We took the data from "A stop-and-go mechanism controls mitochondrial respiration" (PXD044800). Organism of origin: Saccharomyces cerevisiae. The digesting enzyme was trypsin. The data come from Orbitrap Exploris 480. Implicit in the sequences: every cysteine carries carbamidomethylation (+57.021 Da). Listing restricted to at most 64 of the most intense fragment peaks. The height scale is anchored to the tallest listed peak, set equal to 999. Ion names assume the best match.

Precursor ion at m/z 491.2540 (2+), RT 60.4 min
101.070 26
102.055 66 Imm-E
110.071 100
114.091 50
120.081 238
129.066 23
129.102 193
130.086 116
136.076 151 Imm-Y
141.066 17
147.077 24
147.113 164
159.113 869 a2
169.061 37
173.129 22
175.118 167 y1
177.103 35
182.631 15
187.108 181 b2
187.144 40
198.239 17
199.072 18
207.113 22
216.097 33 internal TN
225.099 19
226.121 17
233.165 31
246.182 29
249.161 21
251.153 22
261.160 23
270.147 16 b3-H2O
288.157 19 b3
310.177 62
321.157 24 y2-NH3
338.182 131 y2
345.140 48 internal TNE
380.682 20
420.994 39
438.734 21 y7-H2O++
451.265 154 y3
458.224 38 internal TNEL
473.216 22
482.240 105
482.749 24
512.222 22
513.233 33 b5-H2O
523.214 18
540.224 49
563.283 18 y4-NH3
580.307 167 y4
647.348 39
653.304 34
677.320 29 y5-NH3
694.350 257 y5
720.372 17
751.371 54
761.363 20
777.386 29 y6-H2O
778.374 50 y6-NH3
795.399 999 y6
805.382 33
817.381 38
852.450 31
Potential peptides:
1. SVTNELYR, probability 0.99
Modified residues: none; Elemental formula: C42H68N12O15; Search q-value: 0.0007; Protein match: Mitochondrial FAD carrier protein FLX1 (FLX1, P40464); Residues: 68-75; Precursor neutral mass: 980.493 Da; Residues the ladder does not order: S1-V2